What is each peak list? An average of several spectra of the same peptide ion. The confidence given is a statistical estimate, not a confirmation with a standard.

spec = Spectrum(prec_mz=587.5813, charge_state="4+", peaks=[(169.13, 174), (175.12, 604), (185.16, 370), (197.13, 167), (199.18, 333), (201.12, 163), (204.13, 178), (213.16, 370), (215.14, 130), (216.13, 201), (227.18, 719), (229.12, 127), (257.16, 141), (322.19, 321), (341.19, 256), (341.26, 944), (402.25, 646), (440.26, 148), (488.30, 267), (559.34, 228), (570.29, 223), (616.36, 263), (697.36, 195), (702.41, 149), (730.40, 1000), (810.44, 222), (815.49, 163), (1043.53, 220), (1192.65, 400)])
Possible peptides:
1. RLFAAGNLPSKPVWLEQVHGK [99%]
PTMs: none
Intensity explained: 35%
Backbone bonds with an ion: 10 of 20
Protein's organism: Escherichia coli
Order taken from the database: R1-A4, L8-K11, P12-W14, E16-Q17, G20-K21
What each peak is: [(204.13, "y2"), (341.19, "y3"), (440.26, "y4"), (488.30, "b4"), (559.34, "b5"), (616.36, "b6"), (697.36, "y6"), (702.41, "a7"), (730.40, "b7"), (810.44, "y7"), (1192.65, "y10")]

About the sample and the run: The sample material stems from Escherichia coli. Fragmentation | HCD.